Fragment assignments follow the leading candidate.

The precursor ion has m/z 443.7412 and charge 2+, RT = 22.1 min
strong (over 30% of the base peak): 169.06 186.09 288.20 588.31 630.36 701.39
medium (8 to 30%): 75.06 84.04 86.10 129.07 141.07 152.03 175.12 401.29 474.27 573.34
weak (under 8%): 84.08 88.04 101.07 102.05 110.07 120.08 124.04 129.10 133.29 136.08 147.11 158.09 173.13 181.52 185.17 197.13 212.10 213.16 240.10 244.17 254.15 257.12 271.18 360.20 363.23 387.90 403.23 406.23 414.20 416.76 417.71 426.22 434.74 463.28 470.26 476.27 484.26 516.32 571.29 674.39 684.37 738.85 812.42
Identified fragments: 701.39 [y7], 186.09 [b2], 288.20 [y2], 630.36 [y6], 169.06 [b2-NH3], 86.10 [L/I immonium], 175.12 [y1], 129.07 [int(AG)], 401.29 [y3], 84.04 [Q-NH3 immonium], 573.34 [y5], 158.09 [a2], 684.37 [y7-NH3], 516.32 [y4], 271.18 [y2-NH3], 406.23 [y8-H2O++], 101.07 [Q immonium], 88.04 [D immonium], 812.42 [y8-NH3], 257.12 [b3], 434.74 [precursor-H2O++], 240.10 [b3-NH3]
Top hit: GQAGGDLLR - very strong
Modifications: none
Chemical formula: C36H63N13O13
Theoretical neutral mass: 885.4668 Da
Mass error: +1.1 ppm
Intensity explained: 68%
Bonds covered: 7 of 8
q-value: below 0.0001
Protein: Transporter/permease protein, putative (TGME49_266750, A0A125YPD6)
Protein positions: 2-10
Taxon: Toxoplasma gondii
Precursor neutral mass: 885.468 Da
Residues whose order the peaks leave open: G1-Q2

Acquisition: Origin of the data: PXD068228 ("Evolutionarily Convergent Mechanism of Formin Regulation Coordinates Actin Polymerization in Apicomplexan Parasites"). This one is from Toxoplasma gondii ME49. Sample conditions: strain: ME49; extract: in-gel tryptic digest. Digestion: trypsin. Spectrometer: Orbitrap Eclipse.